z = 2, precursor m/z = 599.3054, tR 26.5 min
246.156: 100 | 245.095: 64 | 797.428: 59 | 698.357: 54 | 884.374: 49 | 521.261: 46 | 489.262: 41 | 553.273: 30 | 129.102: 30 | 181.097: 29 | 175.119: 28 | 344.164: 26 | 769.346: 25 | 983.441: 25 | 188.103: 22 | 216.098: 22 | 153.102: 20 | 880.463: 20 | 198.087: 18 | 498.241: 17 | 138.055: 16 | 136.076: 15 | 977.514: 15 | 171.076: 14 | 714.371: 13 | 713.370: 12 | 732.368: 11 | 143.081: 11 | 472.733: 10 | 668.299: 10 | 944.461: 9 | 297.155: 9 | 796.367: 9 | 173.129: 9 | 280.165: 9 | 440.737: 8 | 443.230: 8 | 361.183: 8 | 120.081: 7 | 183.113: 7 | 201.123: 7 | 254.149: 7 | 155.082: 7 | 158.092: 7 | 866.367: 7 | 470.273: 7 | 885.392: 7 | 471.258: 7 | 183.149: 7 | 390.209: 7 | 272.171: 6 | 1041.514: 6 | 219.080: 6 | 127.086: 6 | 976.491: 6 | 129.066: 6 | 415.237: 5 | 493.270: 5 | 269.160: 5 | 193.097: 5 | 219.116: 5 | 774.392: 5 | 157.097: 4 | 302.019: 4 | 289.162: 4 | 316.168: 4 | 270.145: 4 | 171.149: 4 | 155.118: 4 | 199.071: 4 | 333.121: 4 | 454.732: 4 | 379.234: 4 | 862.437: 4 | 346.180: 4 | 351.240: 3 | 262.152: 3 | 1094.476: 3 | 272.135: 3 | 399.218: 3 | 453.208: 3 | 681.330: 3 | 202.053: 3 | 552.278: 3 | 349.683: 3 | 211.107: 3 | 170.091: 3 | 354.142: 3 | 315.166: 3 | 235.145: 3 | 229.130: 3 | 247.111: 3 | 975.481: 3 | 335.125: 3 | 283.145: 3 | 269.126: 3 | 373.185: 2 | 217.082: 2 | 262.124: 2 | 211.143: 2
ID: GVPM(+15.99)VVTHDAR
Match probability: 99%
Modified residues: oxidation on M4
Calculated monoisotopic mass: 1196.5972 Da
Error: -0.8 ppm
Share of listed intensity explained: 45%
Bond coverage: 8 of 10
Protein match: 40S ribosomal protein S4 (PTSG_09663, F2ULM6)
Location: 135-145
Protein's organism: Salpingoeca rosetta
Peak annotations: 175.119 (y1) | 246.156 (y2) | 361.183 (y3) | 498.241 (y4) | 698.357 (y6) | 349.683 (y6^2+) | 797.428 (y7) | 399.218 (y7^2+) | 944.461 (y8) | 472.733 (y8^2+) | 1041.514 (y9) | 521.261 (y9^2+) | 157.097 (b2) | 254.149 (b3) | 158.092 (y1-NH3) | 229.130 (y2-NH3) | 681.330 (y6-NH3) | 390.209 (y7-H2O^2+) | 880.463 (y8-CH4SO) | 440.737 (y8-CH4SO^2+) | 977.514 (y9-CH4SO) | 489.262 (y9-CH4SO^2+) | 129.102 (a2) | 344.164 (internal-VPM(+15.99)) | 346.180 (internal-M(+15.99)VV) | 354.142 (internal-THD) | 443.230 (internal-VPM(+15.99)V) | 453.208 (internal-VTHD)

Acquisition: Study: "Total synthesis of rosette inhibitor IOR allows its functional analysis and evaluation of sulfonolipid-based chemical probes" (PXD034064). The proteins underwent trypsin digestion.